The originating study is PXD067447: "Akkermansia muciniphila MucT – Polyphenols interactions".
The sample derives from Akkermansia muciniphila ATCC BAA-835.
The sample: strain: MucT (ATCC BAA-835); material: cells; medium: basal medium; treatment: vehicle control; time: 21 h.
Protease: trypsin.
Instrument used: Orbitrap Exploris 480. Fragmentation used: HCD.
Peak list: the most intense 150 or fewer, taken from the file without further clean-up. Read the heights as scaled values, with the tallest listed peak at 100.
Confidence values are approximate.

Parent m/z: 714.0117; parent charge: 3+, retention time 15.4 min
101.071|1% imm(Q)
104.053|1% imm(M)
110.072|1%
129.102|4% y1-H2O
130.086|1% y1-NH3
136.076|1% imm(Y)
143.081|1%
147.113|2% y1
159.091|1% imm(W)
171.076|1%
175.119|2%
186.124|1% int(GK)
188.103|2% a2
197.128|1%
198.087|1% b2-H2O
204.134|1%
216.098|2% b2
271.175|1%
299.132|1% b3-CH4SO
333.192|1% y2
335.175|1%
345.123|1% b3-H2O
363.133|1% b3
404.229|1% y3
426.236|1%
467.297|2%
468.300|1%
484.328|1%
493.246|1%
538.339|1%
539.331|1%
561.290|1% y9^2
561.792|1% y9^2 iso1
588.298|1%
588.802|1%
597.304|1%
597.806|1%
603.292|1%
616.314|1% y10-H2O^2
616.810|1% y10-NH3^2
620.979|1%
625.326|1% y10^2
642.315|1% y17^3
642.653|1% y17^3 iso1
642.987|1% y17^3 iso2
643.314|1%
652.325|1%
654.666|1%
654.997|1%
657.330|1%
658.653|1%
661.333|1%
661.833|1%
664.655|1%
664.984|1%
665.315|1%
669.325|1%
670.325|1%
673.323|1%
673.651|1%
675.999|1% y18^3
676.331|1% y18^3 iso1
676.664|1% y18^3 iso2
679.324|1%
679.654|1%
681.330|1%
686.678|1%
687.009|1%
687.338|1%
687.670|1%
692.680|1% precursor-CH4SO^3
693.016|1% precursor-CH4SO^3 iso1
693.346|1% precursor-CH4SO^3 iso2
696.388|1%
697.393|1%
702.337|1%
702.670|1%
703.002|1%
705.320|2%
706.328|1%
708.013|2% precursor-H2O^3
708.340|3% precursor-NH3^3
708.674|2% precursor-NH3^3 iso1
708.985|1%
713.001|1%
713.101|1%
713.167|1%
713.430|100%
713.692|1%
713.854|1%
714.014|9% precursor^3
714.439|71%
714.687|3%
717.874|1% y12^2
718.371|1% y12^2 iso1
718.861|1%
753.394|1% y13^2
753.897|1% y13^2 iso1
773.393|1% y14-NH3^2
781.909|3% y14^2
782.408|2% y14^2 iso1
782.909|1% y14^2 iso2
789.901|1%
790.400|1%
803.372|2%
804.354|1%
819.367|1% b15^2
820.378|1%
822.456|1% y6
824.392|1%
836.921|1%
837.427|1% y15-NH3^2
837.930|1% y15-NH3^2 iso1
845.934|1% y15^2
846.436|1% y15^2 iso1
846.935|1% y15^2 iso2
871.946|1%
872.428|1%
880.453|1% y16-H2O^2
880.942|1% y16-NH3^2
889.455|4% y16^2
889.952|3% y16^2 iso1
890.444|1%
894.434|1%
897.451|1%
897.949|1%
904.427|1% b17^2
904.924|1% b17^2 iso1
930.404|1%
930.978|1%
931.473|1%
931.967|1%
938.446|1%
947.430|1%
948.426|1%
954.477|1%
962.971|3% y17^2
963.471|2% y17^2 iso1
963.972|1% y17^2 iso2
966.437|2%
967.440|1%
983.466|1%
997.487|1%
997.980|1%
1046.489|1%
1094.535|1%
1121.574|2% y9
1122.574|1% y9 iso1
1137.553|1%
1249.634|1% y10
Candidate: NTM(ox)SQGAGKQPSDRYVAWK 99%
Modified residues: oxidation on M3
Formula: C91H142N28O30S
Calculated monoisotopic mass: 2139.0167 Da
Cleavages seen: 14 of 18
Protein match: Tetratricopeptide TPR_2 repeat protein (Amuc_0544, B2UP12)
Taxon: Akkermansia muciniphila
Measured neutral mass: 2139.013 Da